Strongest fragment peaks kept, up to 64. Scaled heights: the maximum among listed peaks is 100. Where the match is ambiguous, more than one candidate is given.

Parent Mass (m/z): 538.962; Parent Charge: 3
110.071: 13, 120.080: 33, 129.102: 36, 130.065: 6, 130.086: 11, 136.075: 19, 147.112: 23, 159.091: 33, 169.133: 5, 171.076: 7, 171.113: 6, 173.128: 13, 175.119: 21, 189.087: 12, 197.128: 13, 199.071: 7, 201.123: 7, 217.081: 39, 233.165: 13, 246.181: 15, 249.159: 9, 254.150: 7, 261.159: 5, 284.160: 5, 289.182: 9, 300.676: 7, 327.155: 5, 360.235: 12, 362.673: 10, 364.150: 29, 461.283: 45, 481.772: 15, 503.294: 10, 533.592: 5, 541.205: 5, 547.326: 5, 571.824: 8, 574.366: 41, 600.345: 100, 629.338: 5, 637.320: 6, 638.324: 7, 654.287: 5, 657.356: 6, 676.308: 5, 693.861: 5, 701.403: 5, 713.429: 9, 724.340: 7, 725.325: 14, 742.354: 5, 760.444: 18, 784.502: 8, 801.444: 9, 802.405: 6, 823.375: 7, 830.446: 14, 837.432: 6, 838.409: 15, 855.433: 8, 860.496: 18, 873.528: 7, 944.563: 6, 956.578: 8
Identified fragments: 175.119 is y_1 +R | 360.235 is y_3 +GK | 461.283 is y_4 +T | 574.366 is y_5 +I | 760.444 is y_6 +W | 873.528 is y_7 +L | 944.563 is y_8 +A | 742.354 is b_6 | 855.433 is b_7 +L | 541.205 is b_4-NH3 | 654.287 is b_5-NH3 | 327.155 is b_5-H2O²⁺ | 724.340 is b_6-H2O | 725.325 is b_6-NH3 | 362.673 is b_6-H2O²⁺ | 837.432 is b_7-H2O | 838.409 is b_7-NH3 | 110.071 is Imm-H | 136.075 is Imm-Y | 159.091 is Imm-W
Matches:
1. QEYHLALWITGKR (prob. 99%)
Modified residues: none | Molecular formula: C75H115N21O19 | Bonds covered: 7 of 12 | Protein: Phenylalanine--tRNA ligase beta subunit (pheT, A0A2A6EHW7) | Protein positions: 613-625 | Taxon: Prevotella intermedia | Neutral mass: 1613.864 Da
Apparently also in the isolation window: SEFIPTNLR, charge 2, m/z 538.79; its peaks: 217.081 is b_2 | 364.150 is b_3 | 503.294 is y_4 | 600.345 is y_5 | 713.429 is y_6 | 860.496 is y_7

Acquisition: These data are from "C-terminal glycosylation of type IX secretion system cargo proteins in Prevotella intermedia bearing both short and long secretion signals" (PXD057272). The sample was sourced from Prevotella intermedia ATCC 25611 = DSM 20706. Sample conditions: strain: ATCC 25611; medium: brain-heart infusion and tryptic soy broth with hemin, vitamin K and cysteine; time: 24 h growth. Cleavage enzyme: trypsin. Source instrument: Orbitrap Fusion Lumos.